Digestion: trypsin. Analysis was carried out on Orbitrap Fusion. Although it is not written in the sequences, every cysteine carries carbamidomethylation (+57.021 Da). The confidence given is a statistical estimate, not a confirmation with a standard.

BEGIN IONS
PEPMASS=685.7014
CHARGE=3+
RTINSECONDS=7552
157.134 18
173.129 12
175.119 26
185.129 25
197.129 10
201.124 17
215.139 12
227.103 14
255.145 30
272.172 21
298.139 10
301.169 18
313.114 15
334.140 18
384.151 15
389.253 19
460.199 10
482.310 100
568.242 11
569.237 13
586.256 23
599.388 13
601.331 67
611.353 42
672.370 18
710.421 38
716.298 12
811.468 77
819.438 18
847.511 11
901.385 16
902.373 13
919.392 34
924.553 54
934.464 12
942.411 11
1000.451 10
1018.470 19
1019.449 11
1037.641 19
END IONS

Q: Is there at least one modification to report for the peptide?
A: Nope.

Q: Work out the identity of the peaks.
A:
ion	m/z
y(4)	482.310
y(7)	811.468
y(8)	924.553
y(5)	611.353
y(6)	710.421
b(10)	919.392
y(2)-NH3	255.145
y(1)	175.119
b(7)	586.256
y(2)	272.172
b(11)	1018.470
y(9)	1037.641
internal FAD	334.140
internal TV	201.124
b(10)-H2O	901.385
b(5)-NH3	384.151
b(4)-NH3	313.114
internal EP	227.103
b(7)-NH3	569.237
b(10)-NH3	902.373
b(8)-NH3	716.298
internal TV-CO	173.129
internal LT	215.139
b(11)-H2O	1000.451
internal LT-H2O	197.129

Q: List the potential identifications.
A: QSGGAGQFADVLLTVEPLPR (0.99)

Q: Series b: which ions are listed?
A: b7, b10 and b11.